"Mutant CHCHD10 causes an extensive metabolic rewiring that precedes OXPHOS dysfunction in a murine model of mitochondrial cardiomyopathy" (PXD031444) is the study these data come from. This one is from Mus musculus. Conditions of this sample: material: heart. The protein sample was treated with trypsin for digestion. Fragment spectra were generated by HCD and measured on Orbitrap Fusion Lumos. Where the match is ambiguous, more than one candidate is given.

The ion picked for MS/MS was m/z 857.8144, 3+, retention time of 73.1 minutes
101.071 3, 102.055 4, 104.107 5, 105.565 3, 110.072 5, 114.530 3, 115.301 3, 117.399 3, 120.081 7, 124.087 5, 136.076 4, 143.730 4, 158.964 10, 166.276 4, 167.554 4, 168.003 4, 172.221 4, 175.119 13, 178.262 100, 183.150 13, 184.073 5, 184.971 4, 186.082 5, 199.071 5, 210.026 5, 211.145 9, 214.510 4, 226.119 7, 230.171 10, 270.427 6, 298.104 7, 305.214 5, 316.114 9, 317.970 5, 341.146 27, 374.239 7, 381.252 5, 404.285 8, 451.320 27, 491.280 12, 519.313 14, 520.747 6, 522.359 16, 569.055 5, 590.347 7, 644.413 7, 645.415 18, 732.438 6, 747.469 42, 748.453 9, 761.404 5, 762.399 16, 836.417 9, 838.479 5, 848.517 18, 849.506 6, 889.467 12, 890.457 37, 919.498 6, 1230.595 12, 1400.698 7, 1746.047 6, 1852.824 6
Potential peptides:
1. [TMTpro]-VN[Deamidated]AGDQPGADLGPLITPQAK[TMTpro]	99%
Chemical formula: C101[13C]14H189N25[15N]4O36
Monoisotopic mass: 2570.4201 Da
Explained intensity: 40%
Bond coverage: 11 of 19
Precursor neutral mass: 2570.421 Da
Order not fixed by the main ion series: G4-D5, P7-D10, L11-G12, P13-I15, P17-Q18
Explained peaks:
451.320: y1
522.359: y2
747.469: y4
374.239: y4 2+
848.517: y5
404.285: b1
519.313: b2
590.347: b3
762.399: b5
890.457: b6
1230.595: b10
1400.698: b12
226.119: internal PGA
341.146: internal DQP
381.252: internal LGPL
101.071: immonium Q
305.214: cleaved tag